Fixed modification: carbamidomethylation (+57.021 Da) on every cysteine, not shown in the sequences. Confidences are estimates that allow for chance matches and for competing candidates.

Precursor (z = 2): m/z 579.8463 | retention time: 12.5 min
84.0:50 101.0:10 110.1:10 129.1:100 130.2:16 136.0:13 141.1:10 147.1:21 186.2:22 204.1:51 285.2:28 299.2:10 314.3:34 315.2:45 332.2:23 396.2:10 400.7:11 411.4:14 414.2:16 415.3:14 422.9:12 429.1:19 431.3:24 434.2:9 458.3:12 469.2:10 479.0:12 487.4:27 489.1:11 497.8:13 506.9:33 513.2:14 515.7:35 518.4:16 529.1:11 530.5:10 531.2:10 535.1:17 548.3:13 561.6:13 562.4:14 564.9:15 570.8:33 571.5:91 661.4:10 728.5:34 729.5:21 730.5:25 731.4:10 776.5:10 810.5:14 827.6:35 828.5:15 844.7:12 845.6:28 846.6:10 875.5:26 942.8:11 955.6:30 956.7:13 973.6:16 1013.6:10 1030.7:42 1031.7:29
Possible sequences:
1) KGKDSLVVQGK 99%
Modified residues: none | Molecular formula: C50H91N15O16 | Theoretical neutral mass: 1157.6768 Da | Mass error: +1.1 ppm | Share of listed intensity explained: 56% | Bonds covered: 9 of 10 | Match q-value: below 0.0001 | Source protein: Ribosomal protein RPL44 (RPL44, A0A125YNY1) | Protein positions: 30-40 | Protein's organism: Toxoplasma gondii | Observed mass: 1157.678 Da | Residues whose order the peaks leave open: S5-L6
Ion assignments:
| m/z | ion |
|---|---|
| 129.1 | y1-H2O |
| 204.1 | y2 |
| 315.2 | b6^2 or y3-NH3 |
| 1030.7 | y10 |
| 515.7 | y10^2 |
| 827.6 | b8 |
| 728.5 | b7 |
| 314.3 | b3 |
| 506.9 | b10^2 or y10-H2O^2 |
| 570.8 | parent-H2O^2 |
| 955.6 | b9 |
| 1031.7 | y10 M+1 |
| 845.6 | y8 |
| 487.4 | y9^2 |
| 730.5 | y7 |
| 431.3 | y4 |
| 332.2 | y3 |
| 186.2 | b2 |
| 147.1 | y1 |
| 729.5 | b7 M+1 |
| 973.6 | y9 |
| 810.5 | b8-NH3 |
| 956.7 | b9 M+1 |
| 1013.6 | y10-NH3 |
| 846.6 | y8 M+1 |
| 530.5 | y5 |
| 731.4 | y7 M+1 |

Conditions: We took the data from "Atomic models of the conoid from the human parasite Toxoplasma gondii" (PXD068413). The sample derives from Toxoplasma gondii. Digestion was done with trypsin. The spectra were recorded on Orbitrap Eclipse. Fragment tolerance: 0.5 m/z.